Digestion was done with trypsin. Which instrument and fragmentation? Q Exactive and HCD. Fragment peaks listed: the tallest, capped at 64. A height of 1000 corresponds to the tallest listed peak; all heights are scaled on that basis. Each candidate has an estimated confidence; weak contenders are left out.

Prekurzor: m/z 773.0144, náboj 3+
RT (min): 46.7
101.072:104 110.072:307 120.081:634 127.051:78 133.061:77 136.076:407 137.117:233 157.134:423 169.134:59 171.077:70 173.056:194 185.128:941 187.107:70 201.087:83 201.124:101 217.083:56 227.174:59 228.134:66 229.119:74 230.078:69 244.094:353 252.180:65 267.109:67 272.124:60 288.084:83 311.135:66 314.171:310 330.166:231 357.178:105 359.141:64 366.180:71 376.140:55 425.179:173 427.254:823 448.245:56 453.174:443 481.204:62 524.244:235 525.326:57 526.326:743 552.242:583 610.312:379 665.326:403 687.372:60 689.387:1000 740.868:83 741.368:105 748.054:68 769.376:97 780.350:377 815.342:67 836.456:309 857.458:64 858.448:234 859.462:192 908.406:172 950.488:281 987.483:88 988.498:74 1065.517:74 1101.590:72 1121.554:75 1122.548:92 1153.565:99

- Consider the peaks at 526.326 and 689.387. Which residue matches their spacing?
  A difference of 163.061 is observed; it matches tyrosine (Y), residue mass 163.063.

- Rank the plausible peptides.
  1) ADEHVIDQGDDGDNFYVIER[+10.0083], almost certain

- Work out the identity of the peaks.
  101.072 is immonium Q, 110.072 is immonium H, 120.081 is immonium F, 136.076 is immonium Y, 173.056 is internal GD, 185.128 is y1, 201.124 is internal ID-28, 229.119 is internal ID, 230.078 is internal DN, 244.094 is internal DQ, 267.109 is internal EH, 288.084 is internal GDD, 314.171 is y2, 357.178 is internal IDQ, 366.180 is internal EHV, 425.179 is a4, 427.254 is y3, 453.174 is b4, 481.204 is internal DEHV, 524.244 is a5, 526.326 is y4, 552.242 is b5, 665.326 is b6, 689.387 is y5, 780.350 is b7, 836.456 is y6, 908.406 is b8, 950.488 is y7, 1065.517 is y8, 1122.548 is y9